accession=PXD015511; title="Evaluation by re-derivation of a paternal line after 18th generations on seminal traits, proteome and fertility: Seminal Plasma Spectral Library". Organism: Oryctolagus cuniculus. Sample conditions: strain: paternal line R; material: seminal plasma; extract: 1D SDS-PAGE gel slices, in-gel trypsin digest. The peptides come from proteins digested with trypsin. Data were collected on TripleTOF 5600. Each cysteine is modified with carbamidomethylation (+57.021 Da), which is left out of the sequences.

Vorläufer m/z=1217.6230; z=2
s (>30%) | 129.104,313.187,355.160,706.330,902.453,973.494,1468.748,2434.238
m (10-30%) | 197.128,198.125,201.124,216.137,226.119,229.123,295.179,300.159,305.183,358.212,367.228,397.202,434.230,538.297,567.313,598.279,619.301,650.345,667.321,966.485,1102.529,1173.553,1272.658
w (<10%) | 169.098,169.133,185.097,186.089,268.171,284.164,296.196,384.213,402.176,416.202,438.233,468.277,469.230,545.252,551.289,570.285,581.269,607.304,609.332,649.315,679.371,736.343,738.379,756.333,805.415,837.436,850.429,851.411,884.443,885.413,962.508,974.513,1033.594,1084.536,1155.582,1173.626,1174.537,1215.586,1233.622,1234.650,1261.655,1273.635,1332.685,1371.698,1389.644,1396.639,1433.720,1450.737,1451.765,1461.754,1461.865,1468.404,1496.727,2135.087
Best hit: DLAPSKPQEPVVAEAPVSGQESAK, very high
Modified residues: none; Chemical formula: C105H172N28O38; Calculated mass: 2433.2387 Da; Cleavages seen: 16 of 23; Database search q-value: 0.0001; From protein: Semen coagulum protein (SVP200, A0A7M1IL81); Protein's organism: Oryctolagus cuniculus; Neutral mass: 2433.231 Da; Stretches of unproven order: D1-L2, S5-Q8, G19-Q20, S22-K24
Peaks accounted for: 313.187 -> internal PSK | 902.453 -> y9+ | 973.494 -> y10+ | 1468.748 -> y15+ | 355.160 -> internal PQE | 706.330 -> y7+ | 2434.238 -> p+ | 226.119 -> internal PQ | 201.124 -> a2+ | 300.159 -> b3+ | 1173.553 -> y12+ | 229.123 -> b2+ | 305.183 -> y3+ | 619.301 -> y6+ | 598.279 -> internal PVSGQE | 650.345 -> internal PQEPVV | 1272.658 -> y13+ | 567.313 -> internal PVVAEA | 434.230 -> y4+ | 538.297 -> internal PSKPQ | 1102.529 -> y11+ | 197.128 -> internal PV | 397.202 -> b4+ | 198.125 -> internal PQ-CO | 966.485 -> b9+ | 169.133 -> internal PV-CO | 1450.737 -> y15-H2O+ | 296.196 -> internal PVV | 2135.087 -> y21+ | 884.443 -> y9-H2O+ | 837.436 -> b8+ | 805.415 -> y8+ | 545.252 -> y5-NH3+ | 1084.536 -> y11-H2O+ | 1371.698 -> y14+ | 885.413 -> y9-NH3+ | 169.098 -> internal AP | 1155.582 -> y12-H2O+ | 1332.685 -> b13+ | 1461.754 -> b14+ | 1261.655 -> b12+ | 1451.765 -> y15-NH3+